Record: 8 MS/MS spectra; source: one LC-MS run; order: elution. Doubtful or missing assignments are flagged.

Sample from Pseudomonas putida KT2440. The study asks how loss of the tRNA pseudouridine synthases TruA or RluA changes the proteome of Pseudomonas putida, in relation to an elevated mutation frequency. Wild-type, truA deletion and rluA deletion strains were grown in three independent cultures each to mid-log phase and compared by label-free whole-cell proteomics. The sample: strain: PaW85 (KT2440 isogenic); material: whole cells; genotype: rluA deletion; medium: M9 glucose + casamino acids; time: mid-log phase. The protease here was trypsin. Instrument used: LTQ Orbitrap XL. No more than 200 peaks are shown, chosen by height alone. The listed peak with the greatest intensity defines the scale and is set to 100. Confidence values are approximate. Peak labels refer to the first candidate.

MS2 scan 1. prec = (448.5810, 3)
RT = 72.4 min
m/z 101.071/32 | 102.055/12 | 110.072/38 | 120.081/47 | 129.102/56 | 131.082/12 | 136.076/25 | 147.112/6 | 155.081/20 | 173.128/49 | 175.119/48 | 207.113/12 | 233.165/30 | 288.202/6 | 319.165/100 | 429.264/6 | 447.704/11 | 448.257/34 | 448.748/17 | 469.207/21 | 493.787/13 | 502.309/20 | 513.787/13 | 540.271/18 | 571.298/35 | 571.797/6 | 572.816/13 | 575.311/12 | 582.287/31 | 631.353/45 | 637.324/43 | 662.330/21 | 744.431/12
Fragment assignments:
mz,ion
101.071,a1+
102.055,Imm-E
129.102,y1-H2O+
147.112,y1+
429.264,y7++
469.207,b5-H2O+
493.787,y8++
502.309,y4+
572.816,y10++
582.287,b6-H2O+
631.353,y5+
744.431,y6+
Proposed peptide: QASAELLEQARK - 95%

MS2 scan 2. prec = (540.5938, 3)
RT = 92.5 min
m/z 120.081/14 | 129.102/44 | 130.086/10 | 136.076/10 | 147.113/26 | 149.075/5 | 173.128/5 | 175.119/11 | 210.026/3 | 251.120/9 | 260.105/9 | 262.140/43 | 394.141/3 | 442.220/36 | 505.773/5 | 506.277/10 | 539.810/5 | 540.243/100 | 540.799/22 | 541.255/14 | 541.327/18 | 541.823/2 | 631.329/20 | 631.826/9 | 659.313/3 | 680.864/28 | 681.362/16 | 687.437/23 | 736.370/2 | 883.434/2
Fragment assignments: no ion series assigned
Proposed peptide: unknown

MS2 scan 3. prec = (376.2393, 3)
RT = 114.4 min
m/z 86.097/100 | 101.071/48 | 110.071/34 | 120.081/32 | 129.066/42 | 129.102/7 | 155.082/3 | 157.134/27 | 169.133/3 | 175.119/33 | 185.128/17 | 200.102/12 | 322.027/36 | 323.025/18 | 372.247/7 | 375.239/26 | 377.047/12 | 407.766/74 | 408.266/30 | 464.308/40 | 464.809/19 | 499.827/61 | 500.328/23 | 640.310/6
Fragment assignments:
mz,ion
86.097,Imm-L/I
101.071,a2+
129.066,b2+
157.134,internal-AL-CO
175.119,y1+
185.128,internal-AL
200.102,b3+
372.247,y6++
407.766,y7++
408.266,y7++ isotope
464.308,y8++
464.809,y8++ isotope
499.827,y9++
500.328,y9++ isotope
Proposed peptide: GAALALSVIRR - 95%

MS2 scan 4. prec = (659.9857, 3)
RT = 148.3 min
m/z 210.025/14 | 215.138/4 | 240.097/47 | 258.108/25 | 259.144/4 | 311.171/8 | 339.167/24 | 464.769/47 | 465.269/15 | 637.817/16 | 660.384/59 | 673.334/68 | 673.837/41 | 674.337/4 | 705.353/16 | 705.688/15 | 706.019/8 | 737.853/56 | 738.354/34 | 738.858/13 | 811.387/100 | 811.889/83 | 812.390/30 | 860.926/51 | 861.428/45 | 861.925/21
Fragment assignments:
mz,ion
240.097,b2-H2O+
258.108,b2+
339.167,b3-H2O+
464.769,y8++
465.269,y8++ isotope
637.817,y11++
673.334,y12++
673.837,y12++ isotope
674.337,y12++ 2nd isotope
737.853,y13++
738.354,y13++ isotope
738.858,y13++ 2nd isotope
811.387,y14++
811.889,y14++ isotope
812.390,y14++ 2nd isotope
860.926,y15++
861.428,y15++ isotope
861.925,y15++ 2nd isotope
Proposed peptide: EQVFEAC(cam)ADGLRELQGR - 90%

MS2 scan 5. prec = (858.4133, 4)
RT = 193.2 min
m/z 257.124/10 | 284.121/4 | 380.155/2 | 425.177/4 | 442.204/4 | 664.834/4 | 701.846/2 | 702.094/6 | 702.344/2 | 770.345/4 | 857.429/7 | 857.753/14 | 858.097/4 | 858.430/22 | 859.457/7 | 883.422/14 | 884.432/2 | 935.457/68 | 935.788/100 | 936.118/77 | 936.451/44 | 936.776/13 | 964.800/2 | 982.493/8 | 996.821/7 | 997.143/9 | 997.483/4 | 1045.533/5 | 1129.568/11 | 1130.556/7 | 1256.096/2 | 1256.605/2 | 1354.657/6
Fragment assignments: no ion series assigned
Proposed peptide: no peptide assigned

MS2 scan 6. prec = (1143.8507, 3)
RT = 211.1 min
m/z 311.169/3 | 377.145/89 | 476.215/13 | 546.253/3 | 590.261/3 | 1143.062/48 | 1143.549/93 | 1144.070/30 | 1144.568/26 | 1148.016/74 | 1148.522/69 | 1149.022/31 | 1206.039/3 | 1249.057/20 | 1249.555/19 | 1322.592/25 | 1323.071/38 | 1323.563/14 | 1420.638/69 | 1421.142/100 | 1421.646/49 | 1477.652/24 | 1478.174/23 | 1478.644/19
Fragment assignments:
mz,ion
311.169,internal-VNP
377.145,b3+
476.215,b4+
546.253,internal-PVFSD
590.261,b5+
1148.016,y20++
1148.522,y20++ isotope
1149.022,y20++ 2nd isotope
1249.057,y22++
1249.555,y22++ isotope
1322.592,y23++
1420.638,y25++
1421.142,y25++ isotope
1421.646,y25++ 2nd isotope
1477.652,y26++
Proposed peptide: NDFVNPVFSDPTWGVSDQDMFDRGNEELAK - 60%

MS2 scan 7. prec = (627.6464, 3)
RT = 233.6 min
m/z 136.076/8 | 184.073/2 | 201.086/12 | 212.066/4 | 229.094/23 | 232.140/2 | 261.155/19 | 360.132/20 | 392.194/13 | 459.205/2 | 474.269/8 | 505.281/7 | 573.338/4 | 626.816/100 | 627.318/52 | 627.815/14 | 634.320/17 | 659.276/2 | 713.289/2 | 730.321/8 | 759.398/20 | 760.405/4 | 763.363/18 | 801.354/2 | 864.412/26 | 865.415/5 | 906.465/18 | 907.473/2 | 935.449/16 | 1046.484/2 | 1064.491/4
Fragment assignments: no ion series assigned
Proposed peptide: no peptide assigned

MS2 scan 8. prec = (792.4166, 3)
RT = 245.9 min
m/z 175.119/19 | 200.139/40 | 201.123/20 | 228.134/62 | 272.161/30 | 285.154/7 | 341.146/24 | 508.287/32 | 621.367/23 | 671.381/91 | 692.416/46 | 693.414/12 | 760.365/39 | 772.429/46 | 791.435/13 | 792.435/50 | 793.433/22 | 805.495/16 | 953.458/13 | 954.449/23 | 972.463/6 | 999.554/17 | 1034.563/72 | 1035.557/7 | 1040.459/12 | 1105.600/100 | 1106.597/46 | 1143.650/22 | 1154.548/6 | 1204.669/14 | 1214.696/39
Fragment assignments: no ion series assigned
Proposed peptide: unidentified